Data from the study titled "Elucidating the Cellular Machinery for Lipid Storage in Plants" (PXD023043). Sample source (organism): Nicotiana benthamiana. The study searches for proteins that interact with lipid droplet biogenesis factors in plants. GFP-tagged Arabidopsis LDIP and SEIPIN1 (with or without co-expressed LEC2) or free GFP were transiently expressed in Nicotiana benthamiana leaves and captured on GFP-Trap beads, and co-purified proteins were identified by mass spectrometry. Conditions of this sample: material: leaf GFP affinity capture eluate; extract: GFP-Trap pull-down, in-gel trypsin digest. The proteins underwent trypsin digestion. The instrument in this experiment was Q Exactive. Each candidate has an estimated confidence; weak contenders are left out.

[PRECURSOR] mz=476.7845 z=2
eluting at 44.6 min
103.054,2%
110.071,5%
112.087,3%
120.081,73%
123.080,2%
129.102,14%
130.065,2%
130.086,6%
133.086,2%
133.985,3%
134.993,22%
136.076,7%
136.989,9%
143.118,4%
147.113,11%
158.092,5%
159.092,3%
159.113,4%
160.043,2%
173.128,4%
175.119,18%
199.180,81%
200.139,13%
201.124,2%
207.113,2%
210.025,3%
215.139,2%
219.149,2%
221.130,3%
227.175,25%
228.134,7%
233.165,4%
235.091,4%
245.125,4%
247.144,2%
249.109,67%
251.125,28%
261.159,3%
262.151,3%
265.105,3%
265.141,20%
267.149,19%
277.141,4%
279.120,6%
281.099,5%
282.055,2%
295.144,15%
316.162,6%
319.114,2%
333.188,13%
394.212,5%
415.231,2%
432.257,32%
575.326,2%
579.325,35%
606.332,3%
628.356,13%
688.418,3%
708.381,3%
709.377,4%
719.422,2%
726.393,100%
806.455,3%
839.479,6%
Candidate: LIFFVASR (high)
PTMs: none | Precursor mass error: +0.3 ppm | Bond coverage: 7 of 7 | Precursor neutral mass: 951.554 Da | Order taken from the database: none
Peak assignments: immonium R-17 (112.09) | immonium F (120.08) | y1-17 (158.09) | y1 (175.12) | a2 (199.18) | int. FV-28 (219.15) | b2 (227.18) | int. IF-28 (233.17) | y2-17 (245.13) | int. FV (247.14) | int. IF (261.16) | y2 (262.15) | int. FF-28 (267.15) | int. FF (295.14) | y3-17 (316.16) | y3 (333.19) | int. FFV (394.21) | y4-17 (415.23) | y4 (432.26) | y5 (579.33) | y6-18 (708.38) | y6 (726.39) | y7 (839.48)